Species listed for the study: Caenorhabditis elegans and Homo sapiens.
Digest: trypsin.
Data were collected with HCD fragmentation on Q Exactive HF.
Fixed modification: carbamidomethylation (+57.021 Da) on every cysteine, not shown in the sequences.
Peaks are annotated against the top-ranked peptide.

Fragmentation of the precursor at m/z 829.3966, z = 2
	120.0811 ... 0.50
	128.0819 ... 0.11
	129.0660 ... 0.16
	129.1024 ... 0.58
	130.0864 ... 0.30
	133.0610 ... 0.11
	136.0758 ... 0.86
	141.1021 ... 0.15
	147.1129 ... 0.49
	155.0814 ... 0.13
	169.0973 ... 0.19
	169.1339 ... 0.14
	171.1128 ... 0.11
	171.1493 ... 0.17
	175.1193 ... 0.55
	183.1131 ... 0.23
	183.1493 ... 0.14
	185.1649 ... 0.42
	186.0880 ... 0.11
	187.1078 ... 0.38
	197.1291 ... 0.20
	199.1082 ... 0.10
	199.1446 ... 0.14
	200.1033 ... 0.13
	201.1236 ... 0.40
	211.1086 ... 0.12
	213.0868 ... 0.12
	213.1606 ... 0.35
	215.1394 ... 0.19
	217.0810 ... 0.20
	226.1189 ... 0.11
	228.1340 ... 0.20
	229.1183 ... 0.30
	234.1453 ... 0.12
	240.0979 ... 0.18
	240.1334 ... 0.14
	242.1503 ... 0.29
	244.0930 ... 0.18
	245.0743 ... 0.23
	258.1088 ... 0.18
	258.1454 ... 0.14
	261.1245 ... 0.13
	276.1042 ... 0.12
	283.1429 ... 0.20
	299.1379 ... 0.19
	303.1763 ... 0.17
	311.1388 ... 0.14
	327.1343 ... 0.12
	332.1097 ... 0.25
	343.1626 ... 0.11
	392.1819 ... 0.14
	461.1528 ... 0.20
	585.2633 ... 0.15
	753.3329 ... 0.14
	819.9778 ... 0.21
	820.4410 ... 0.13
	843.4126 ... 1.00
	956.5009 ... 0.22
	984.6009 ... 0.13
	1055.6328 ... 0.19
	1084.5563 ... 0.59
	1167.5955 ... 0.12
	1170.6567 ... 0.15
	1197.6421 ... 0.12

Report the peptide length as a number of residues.
15 residues.

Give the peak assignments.
175.12 y1, 303.18 y2, 843.41 y7, 956.50 y8, 1084.56 y10, 1197.64 y11, 217.08 b2, 332.11 b3, 461.15 b4, 226.12 internal-PAG, 242.15 internal-IGA

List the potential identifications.
TDDEIGALPAGWEQR
Confidence in the match: very high, 99%

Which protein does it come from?
E3 ubiquitin-protein ligase (CELE_Y92H12A.2, A0A061ACQ8, Caenorhabditis elegans), residues 316 to 330.

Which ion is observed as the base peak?
At m/z 843.4126: y7, corresponding to the last 7 residues (PAGWEQR), charge 1+.

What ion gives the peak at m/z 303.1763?
Peak at m/z 303.1763, assigned y2: the last 2 residues (QR), charge 1+.

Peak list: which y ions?
y1, y2, y7, y8, y10 and y11.